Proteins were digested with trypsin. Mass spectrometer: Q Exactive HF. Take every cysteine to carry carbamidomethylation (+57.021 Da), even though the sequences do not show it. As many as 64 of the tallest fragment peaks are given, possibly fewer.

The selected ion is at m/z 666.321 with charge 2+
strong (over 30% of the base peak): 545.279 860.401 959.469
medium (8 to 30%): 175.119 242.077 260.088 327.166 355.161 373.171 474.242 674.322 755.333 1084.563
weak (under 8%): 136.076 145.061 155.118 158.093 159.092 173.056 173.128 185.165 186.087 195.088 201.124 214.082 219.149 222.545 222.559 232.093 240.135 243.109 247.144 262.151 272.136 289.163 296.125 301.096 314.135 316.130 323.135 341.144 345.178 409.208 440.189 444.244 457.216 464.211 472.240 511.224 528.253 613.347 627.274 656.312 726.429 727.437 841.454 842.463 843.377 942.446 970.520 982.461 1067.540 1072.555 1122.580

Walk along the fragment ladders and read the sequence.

Converting the precursor at m/z 666.321 (2+) to neutral mass gives 1330.627 Da.

y ions, from the C-terminus, starting at water plus a proton (19.018):
y1 175.119: +156.101 = R
y2 289.163: +114.044 = N
y4 474.242: +185.079 = possibly A + N, or G + Q (order not shown)
y5 545.279: +71.037 = A
y6 674.322: +129.043 = E
y7 860.401: +186.079 = W
y8 959.469: +99.068 = V
y9 1072.555: +113.086 = L/I
Step from the final y ion to the whole peptide (MH+): 259.08 = possibly C(+57.02) + V, or M + Q (order not shown)

b series, read from the N-terminus, starting from a proton (1.007):
b2 173.056: +172.049 = possibly D + G (order not shown)
b3 260.088: +87.032 = S
b4 373.171: +113.083 = L/I
b5 472.240: +99.069 = V

That gives [gap 172.049]SLVWEA[gap 185.079]NR; these steps do not settle the rest. L is written for L/I.

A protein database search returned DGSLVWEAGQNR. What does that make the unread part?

Gap 172.049 -> DG (172.048)
Gap 185.079 -> GQ (185.080)
The peptide's calculated mass is 1330.627 Da.

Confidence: high, 99%
Annotation:
m/z 860.401: y7
m/z 959.469: y8
m/z 545.279: y5
m/z 674.322: y6
m/z 260.088: b3
m/z 242.077: b3-H2O
m/z 355.161: b4-H2O
m/z 175.119: y1
m/z 373.171: b4
m/z 474.242: y4
m/z 843.377: y7-NH3
m/z 232.093: a3
m/z 345.178: a4
m/z 159.092: imm. W
m/z 173.056: b2
m/z 656.312: y6-H2O
m/z 942.446: y8-NH3
m/z 1072.555: y9
m/z 272.136: y2-NH3
m/z 201.124: int(SL)
m/z 457.216: y4-NH3
m/z 316.130: int(WE)
m/z 173.128: int(SL-CO)
m/z 528.253: y5-NH3
m/z 472.240: b5
m/z 289.163: y2
m/z 145.061: a2
m/z 243.109: int(QN)
m/z 186.087: int(GQ)
m/z 158.093: y1-NH3
m/z 444.244: a5